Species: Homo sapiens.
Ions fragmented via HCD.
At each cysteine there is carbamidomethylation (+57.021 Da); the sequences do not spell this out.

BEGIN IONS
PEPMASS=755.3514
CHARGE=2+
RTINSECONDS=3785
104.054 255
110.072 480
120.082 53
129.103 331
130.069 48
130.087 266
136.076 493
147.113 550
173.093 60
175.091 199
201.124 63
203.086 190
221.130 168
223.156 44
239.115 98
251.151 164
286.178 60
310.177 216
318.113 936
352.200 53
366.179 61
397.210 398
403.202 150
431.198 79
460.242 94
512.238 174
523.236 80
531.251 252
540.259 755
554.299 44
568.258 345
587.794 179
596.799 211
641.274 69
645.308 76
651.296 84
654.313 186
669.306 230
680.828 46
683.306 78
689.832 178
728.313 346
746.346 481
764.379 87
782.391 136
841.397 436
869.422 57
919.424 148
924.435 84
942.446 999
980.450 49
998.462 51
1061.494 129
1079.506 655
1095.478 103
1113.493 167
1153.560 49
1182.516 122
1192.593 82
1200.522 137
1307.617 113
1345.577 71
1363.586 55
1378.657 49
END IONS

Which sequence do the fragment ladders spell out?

The precursor ion at m/z 755.3514 carries charge 2+, so its neutral mass is 1508.688 Da.

In the y series, reading runs from the C-terminus and begins at water plus a proton (19.018):
y1 147.113: +128.095 = K
y2 310.177: +163.064 = Y
y3 397.210: +87.033 = S
y4 512.238: +115.028 = D
y5 641.274: +129.036 = E
y6 728.313: +87.039 = S
y7 841.397: +113.084 = L/I
y8 942.446: +101.049 = T
y9 1079.506: +137.060 = H
y10 1192.593: +113.087 = L/I
y11 1307.617: +115.024 = D
y12 1378.657: +71.040 = A
The gap from the last y ion to the whole peptide (MH+) is 131.04, which corresponds to M

For the b series, read from the N-terminus and start from a proton (1.007):
b2 203.086: +202.079 = a gap consistent with A + M, or D + S, or T + T
b3 318.113: +115.027 = D
b4 431.198: +113.085 = L/I
b5 568.258: +137.060 = H
b6 669.306: +101.048 = T
b7 782.391: +113.085 = L/I
b8 869.422: +87.031 = S
b9 998.462: +129.040 = E
b10 1113.493: +115.031 = D
b11 1200.522: +87.029 = S
b12 1363.586: +163.064 = Y
What remains between the final b ion and the whole peptide (MH+, less water)? 128.10 = K

The matched peptide reads MADLHTLSEDSYK and has a calculated mass of 1508.682 Da. The mass differences alone cannot distinguish L from I.

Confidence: 0.99
What each peak is: 104.054 -> imm. M, 110.072 -> imm. H, 129.103 -> y1-H2O, 130.087 -> y1-NH3, 136.076 -> imm. Y, 147.113 -> y1, 175.091 -> a2, 201.124 -> int LS, 203.086 -> b2, 223.156 -> int LH-CO, 239.115 -> int HT, 251.151 -> int LH, 310.177 -> y2, 318.113 -> b3, 352.200 -> int LHT, 366.179 -> int DLH, 397.210 -> y3, 403.202 -> a4, 431.198 -> b4, 512.238 -> y4, 531.251 -> y9-H2O++, 540.259 -> y9++, 568.258 -> b5, 587.794 -> y10-H2O++, 596.799 -> y10++, 641.274 -> y5, 645.308 -> y11-H2O++, 651.296 -> b6-H2O, 654.313 -> y11++, 669.306 -> b6, 680.828 -> y12-H2O++, 689.832 -> y12++, 728.313 -> y6, 746.346 -> precursor-H2O++, 764.379 -> b7-H2O, 782.391 -> b7, 841.397 -> y7, 869.422 -> b8, 924.435 -> y8-H2O, 942.446 -> y8, 980.450 -> b9-H2O, 998.462 -> b9, 1061.494 -> y9-H2O, 1079.506 -> y9, 1095.478 -> b10-H2O, 1113.493 -> b10, 1182.516 -> b11-H2O, 1192.593 -> y10, 1200.522 -> b11, 1307.617 -> y11, 1345.577 -> b12-H2O, 1363.586 -> b12, 1378.657 -> y12